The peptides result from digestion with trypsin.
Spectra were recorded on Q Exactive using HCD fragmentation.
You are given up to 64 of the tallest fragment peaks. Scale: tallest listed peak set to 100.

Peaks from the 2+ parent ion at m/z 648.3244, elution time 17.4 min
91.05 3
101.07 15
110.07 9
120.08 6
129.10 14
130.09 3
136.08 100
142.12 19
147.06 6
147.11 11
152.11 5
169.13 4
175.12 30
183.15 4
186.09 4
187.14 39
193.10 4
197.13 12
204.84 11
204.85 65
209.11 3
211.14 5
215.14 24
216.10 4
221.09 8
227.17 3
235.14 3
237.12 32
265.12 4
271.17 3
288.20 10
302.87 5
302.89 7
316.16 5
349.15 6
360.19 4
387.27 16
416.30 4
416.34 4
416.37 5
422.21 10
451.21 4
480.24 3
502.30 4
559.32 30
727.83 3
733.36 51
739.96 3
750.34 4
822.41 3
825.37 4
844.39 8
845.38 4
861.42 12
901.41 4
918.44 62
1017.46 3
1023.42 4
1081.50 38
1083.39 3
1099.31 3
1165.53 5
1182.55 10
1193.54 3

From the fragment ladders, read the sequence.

The precursor sits at m/z 648.3244 with charge 2+, so the neutral mass is 1294.634 Da.

y ions: C-terminus first, starting mass water plus a proton (19.018):
y1 175.12: +156.10 = R
y2 288.20: +113.08 = L/I
y3 387.27: +99.07 = V
y4 502.30: +115.03 = D
y5 559.32: +57.02 = G
y ion 733.36: +174.04 = an unresolved gap
y ion 861.42: +128.06 = Q
y ion 918.44: +57.02 = G
y ion 1081.50: +163.06 = Y
y ion 1182.55: +101.05 = T
Intact peptide (MH+) less the final y ion: 113.09 = L/I

Partial sequence: LTYGQ{174.04}GDVLR. I and L are not distinguished.

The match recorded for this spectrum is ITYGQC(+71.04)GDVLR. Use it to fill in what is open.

- C(+71.04): calculated 174.046, observed 174.04
Whole peptide: calculated 1294.634 Da, measured 1294.634.

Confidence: very likely, 90%
Peak assignments: 175.12 y(1), 288.20 y(2), 387.27 y(3), 502.30 y(4), 559.32 y(5), 733.36 y(6), 861.42 y(7), 918.44 y(8), 1081.50 y(9), 1182.55 y(10), 215.14 b(2), 271.17 y(2)-NH3, 844.39 y(7)-NH3, 422.21 y(7)-H2O++, 901.41 y(8)-NH3, 451.21 y(8)-NH3++, 1165.53 y(10)-NH3, 197.13 b(2)-H2O, 360.19 b(3)-H2O, 187.14 a(2), 186.09 internal GQ, 193.10 internal YG-CO, 221.09 internal YG, 237.12 internal TY-CO, 265.12 internal TY, 349.15 internal YGQ, 101.07 imm. Q, 136.08 imm. Y